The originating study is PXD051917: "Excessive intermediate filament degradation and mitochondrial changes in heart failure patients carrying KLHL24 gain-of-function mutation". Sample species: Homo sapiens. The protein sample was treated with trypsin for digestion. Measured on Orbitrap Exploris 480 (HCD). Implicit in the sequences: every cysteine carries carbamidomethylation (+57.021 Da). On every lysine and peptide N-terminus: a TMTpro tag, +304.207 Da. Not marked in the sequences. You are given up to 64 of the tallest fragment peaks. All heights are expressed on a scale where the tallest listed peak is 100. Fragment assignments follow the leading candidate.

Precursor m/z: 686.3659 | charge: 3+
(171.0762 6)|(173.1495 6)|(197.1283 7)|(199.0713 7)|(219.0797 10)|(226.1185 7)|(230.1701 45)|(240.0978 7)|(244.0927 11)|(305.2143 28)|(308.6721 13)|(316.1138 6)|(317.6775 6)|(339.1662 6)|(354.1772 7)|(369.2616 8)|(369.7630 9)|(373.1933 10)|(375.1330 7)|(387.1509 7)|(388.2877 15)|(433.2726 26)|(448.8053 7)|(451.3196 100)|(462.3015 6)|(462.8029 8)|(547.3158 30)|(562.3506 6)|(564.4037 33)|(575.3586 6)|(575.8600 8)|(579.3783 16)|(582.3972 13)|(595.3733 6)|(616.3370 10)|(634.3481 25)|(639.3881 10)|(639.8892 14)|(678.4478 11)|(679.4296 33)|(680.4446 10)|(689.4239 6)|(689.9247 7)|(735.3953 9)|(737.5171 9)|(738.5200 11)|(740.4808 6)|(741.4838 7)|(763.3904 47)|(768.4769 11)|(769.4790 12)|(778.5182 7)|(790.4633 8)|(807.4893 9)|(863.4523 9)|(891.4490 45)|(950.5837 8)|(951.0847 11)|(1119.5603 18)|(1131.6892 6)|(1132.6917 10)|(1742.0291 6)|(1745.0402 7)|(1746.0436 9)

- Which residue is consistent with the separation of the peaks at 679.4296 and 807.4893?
  Gap of 128.0597 observed, consistent with residue mass 128.0586 for glutamine (Q).

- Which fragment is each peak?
  internal QD 244.0927, whole tag 305.2143, internal DMQ 375.1330, b1 433.2726, y1 451.3196, b2 547.3158, y2 564.4037, b3-H2O 616.3370, b3 634.3481, y3 679.4296, a4 735.3953, b4 763.3904, y4-NH3 790.4633, y4 807.4893, a5 863.4523, b5 891.4490, b7 1119.5603

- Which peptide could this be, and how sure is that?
  QNSEQIDMQDIK 0.99

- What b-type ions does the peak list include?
  b1, b2, b3, b4, b5 and b7.

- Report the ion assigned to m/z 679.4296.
  The peak at m/z 679.4296 comes from y3, that is, the last 3 residues (DIK), charge 1+.